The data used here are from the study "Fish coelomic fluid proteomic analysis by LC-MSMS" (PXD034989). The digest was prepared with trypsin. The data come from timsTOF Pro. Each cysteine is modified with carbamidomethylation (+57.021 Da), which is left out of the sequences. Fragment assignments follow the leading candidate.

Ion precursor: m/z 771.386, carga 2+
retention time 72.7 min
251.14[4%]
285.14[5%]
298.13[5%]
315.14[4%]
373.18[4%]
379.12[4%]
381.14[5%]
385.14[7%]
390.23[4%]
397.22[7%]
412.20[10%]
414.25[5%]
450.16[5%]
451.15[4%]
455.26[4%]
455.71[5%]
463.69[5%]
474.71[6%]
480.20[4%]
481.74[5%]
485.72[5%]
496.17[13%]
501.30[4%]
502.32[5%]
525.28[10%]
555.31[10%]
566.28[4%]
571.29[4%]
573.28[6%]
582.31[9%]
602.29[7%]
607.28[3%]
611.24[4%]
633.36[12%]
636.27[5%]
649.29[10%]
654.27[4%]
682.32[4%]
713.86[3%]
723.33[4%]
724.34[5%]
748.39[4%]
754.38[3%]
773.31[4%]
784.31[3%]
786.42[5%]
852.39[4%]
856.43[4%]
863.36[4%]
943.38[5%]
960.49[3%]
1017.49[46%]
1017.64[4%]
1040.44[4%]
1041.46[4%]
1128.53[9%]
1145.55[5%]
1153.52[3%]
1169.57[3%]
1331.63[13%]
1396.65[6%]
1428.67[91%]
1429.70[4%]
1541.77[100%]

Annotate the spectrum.
502.32 [y4], 633.36 [y5 +M], 748.39 [y6 +D], 960.49 [y8 +PD], 1017.49 [y9 +G], 1145.55 [y10 +Q], 573.28 [y10(2+)], 1331.63 [y11 +W], 1428.67 [y12 +P], 397.22 [b3 +IPW], 525.28 [b4 +Q], 582.31 [b5 +G], 1040.44 [b9], 1153.52 [b10 +L], 1128.53 [y10-17], 1541.77 [parent], 315.14 [internal WQ], 385.14 [internal GPDD], 412.20 [internal PWQ]

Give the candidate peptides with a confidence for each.
IPWQGPDDMLLEK (0.99)

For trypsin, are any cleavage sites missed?
Missed cleavages: none.

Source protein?
Serotransferrin (TF, Q8JHD1, Carassius auratus), residues 146 to 158.

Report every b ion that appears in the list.
b3, b4, b5, b9 and b10.